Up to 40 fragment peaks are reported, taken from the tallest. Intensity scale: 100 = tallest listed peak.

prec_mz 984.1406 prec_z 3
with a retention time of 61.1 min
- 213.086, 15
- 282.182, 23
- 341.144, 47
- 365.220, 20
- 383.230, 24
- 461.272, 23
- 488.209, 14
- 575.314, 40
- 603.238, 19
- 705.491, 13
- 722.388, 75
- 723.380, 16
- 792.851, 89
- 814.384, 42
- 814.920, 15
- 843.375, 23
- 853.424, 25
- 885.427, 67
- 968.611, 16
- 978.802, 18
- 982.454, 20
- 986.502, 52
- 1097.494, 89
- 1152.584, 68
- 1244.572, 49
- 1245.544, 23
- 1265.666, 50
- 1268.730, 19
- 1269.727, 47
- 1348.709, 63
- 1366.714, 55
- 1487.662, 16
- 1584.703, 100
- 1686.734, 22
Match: ALFDMVHAVPAITPDQFDEMFNSNIK
How sure: 99%
Mods: none; Calculated monoisotopic mass: 2949.4041 Da; Explained intensity: 81%; Cleavages seen: 13 of 25; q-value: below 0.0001; Organism: Nezara viridula; Stretches of unproven order: A1-H7, V9-A11, D15-Q16, S23-K26
Ions assigned: y_13 (1584.703), y_9 (1097.494), y_13(2+) (792.851), y_6 (722.388), b_11 (1152.584), b_8 (885.427), b_13-H2O (1348.709), b_13 (1366.714), b_12 (1265.666), y_10 (1244.572), int(PDQ) (341.144), b_7 (814.384), y_5 (575.314), y_7 (853.424), int(PAIT) (383.230), int(PAI) (282.182), y_14(2+) (843.375), y_4 (461.272), y_8 (982.454), int(PDQFD) (603.238), b_14-H2O(2+) (723.380), y_12 (1487.662), int(PD) (213.086), int(PDQF) (488.209)

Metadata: The sample was obtained from Nezara viridula. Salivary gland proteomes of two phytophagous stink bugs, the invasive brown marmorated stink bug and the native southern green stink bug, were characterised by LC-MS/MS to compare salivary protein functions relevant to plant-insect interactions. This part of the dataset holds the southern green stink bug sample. Sample details: material: salivary glands; sex and stage: mature female; extract: soluble protein extract, trypsin digest. Digestion of the proteins employed trypsin. Mass spectrometer used: Q Exactive Plus.